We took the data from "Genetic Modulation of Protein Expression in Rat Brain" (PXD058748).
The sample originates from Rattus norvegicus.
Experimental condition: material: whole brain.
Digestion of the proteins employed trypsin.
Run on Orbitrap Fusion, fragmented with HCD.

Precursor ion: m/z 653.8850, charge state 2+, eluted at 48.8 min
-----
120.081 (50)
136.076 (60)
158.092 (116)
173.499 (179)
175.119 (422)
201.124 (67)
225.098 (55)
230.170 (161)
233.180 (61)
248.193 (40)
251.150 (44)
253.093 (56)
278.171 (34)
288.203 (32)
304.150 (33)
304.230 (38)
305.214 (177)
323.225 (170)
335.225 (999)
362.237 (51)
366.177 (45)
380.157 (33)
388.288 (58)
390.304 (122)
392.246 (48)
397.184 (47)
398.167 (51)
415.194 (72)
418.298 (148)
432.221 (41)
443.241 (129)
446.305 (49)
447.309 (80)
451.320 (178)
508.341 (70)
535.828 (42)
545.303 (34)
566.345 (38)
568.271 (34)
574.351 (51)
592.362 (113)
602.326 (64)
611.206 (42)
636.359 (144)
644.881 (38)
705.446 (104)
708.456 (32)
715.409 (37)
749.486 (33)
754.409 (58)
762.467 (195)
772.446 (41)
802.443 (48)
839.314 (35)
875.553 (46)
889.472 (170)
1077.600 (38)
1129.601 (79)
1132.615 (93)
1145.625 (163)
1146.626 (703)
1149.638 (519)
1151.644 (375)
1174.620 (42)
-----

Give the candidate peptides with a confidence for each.
[TMTpro]-LSSIGIQER - 0.99

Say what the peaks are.
m/z 175.12: y1+
m/z 432.22: y3+
m/z 545.30: y4+
m/z 602.33: y5+
m/z 715.41: y6+
m/z 802.44: y7+
m/z 889.47: y8+
m/z 418.30: b1+
m/z 592.36: b3+
m/z 705.45: b4+
m/z 762.47: b5+
m/z 875.55: b6+
m/z 158.09: y1-NH3+
m/z 415.19: y3-NH3+
m/z 574.35: b3-H2O+
m/z 390.30: a1+
m/z 644.88: p-H2O++
m/z 305.21: tag ion

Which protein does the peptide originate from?
DLG associated protein 4 (Dlgap4, A0A8I6ACV4), residues 664 to 672.